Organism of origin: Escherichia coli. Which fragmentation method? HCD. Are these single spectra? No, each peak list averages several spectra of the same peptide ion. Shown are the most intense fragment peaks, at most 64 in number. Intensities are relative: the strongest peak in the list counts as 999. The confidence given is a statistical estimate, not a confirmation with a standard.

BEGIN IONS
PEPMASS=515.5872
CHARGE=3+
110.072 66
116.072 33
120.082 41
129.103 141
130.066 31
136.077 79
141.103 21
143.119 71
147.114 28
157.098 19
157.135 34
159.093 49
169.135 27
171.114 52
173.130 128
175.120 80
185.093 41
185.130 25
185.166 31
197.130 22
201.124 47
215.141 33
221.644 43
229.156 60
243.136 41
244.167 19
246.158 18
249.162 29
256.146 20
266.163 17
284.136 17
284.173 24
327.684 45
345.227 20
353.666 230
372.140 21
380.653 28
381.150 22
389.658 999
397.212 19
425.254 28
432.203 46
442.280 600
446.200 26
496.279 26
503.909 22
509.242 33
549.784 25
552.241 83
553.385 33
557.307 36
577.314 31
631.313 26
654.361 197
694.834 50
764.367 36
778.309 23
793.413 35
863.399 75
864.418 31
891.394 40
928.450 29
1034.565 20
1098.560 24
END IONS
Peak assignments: a2 = 129.103, b2 = 157.098, y1 = 175.120, y4^2+ = 221.644, y2 = 246.158, y6^2+ = 327.684, y3 = 345.227, y4-17 = 425.254, y4 = 442.280, y9^2+ = 509.242, y5 = 557.307, y6 = 654.361, y13^2+ = 694.834
Call: GVGNSIPDIPDPVAR, carrying a potassium ion in place of a proton (+37.956 Da) at an undetermined site (high)